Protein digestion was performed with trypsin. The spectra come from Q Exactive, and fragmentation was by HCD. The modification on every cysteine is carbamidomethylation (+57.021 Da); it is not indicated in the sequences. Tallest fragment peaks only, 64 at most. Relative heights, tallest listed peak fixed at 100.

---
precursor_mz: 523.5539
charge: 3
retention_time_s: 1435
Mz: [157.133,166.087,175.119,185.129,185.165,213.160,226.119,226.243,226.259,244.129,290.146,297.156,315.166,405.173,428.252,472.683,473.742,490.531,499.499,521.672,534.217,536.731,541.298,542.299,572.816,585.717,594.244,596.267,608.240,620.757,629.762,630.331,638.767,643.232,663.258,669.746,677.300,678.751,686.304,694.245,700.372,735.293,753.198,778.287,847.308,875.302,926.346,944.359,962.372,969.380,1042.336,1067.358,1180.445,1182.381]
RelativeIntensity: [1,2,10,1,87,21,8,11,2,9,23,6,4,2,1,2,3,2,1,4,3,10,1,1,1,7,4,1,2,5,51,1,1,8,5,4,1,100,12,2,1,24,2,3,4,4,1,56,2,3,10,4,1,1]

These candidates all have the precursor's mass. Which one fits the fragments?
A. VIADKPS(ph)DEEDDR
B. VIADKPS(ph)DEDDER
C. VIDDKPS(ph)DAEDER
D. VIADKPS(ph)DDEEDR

Option A: VIADKPS(ph)DEEDDR. Matched fragment ions of the b and y series: 13 for A, 11 for B, 4 for C and 11 for D.

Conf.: 0.99
Assigned peaks:
  157.13 IA-CO internal
  175.12 y1
  185.13 IA internal
  185.17 a2
  213.16 b2
  244.13 DK internal
  290.15 y2
  315.17 ADK internal
  405.17 y3
  428.25 IADK internal
  472.68 y8-H3PO4^2
  490.53 y12^3
  521.67 y8^2
  534.22 y4
  536.73 y9-H3PO4^2
  585.72 y9^2
  594.24 y10-H3PO4^2
  629.76 y11-H3PO4^2
  643.23 y10^2
  663.26 y5
  669.75 y11-H2O^2
  678.75 y11^2
  686.30 y12-H3PO4^2
  735.29 y12^2
  753.20 PS(ph)DEED internal
  778.29 y6
  847.31 y7-H3PO4
  944.36 y8-H3PO4
  1042.34 y8